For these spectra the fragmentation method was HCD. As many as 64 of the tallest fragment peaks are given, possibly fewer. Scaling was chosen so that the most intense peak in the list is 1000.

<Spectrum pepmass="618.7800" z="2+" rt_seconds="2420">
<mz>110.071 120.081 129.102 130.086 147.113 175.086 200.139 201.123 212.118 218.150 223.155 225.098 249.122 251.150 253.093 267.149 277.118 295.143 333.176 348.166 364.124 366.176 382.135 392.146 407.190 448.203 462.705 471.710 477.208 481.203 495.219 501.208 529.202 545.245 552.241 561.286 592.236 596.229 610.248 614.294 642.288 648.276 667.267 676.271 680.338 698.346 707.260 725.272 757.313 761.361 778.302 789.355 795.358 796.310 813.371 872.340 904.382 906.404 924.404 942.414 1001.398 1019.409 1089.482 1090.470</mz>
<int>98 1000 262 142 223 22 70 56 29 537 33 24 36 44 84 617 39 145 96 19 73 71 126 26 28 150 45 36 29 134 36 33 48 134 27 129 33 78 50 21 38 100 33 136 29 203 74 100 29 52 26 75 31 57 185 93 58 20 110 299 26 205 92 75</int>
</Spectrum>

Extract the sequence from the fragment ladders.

The precursor at m/z 618.7800 with charge 2+ has a neutral mass of 1235.545 Da.

We read the y series from the C-terminus, starting from water plus a proton (19.018):
y1 147.113: +128.095 = K
y2 218.150: +71.037 = A
y3 333.176: +115.026 = D
y4 448.203: +115.027 = D
y5 561.286: +113.083 = L/I
y6 698.346: +137.060 = H
y7 813.371: +115.025 = D
y8 942.414: +129.043 = E
y9 1089.482: +147.068 = F
Mass difference, last y ion to MH+: 147.07 = F

b ions in order from the N-terminus, measured from a proton (1.007):
b2 295.143: +294.136 = tentatively F + F
b ion 676.271: +381.128 = a gap of unknown composition
b ion 789.355: +113.084 = L/I
b ion 904.382: +115.027 = D
b ion 1019.409: +115.027 = D
Whole peptide (MH+, less water) minus the last b ion: 199.13 = a gap that may be A + K (this step gives no order)

The spectrum is assigned to FFEDHIDDAK, calculated mass 1235.546 Da. The ladders do not distinguish L from I.

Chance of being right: 99%
Ion assignments:
- 110.071: Imm-H
- 120.081: Imm-F
- 129.102: y1-H2O+
- 130.086: y1-NH3+
- 147.113: y1+
- 200.139: y2-H2O+
- 201.123: y2-NH3+
- 218.150: y2+
- 223.155: internal-HI-CO
- 225.098: internal-DH-CO
- 249.122: internal-FE-CO
- 251.150: internal-HI
- 253.093: internal-DH
- 267.149: a2+
- 277.118: internal-FE
- 295.143: b2+
- 333.176: y3+
- 364.124: internal-EDH-H2O
- 366.176: internal-DHI
- 382.135: internal-EDH
- 392.146: internal-FED
- 407.190: y7++
- 448.203: y4+
- 462.705: y8-H2O++
- 471.710: y8++
- 481.203: internal-DHID
- 495.219: internal-EDHI
- 529.202: internal-FEDH
- 545.245: y9++
- 561.286: y5+
- 648.276: a5+
- 676.271: b5+
- 680.338: y6-H2O+
- 698.346: y6+
- 761.361: a6+
- 789.355: b6+
- 795.358: y7-H2O+
- 813.371: y7+
- 904.382: b7+
- 924.404: y8-H2O+
- 942.414: y8+
- 1001.398: b8-H2O+
- 1019.409: b8+
- 1089.482: y9+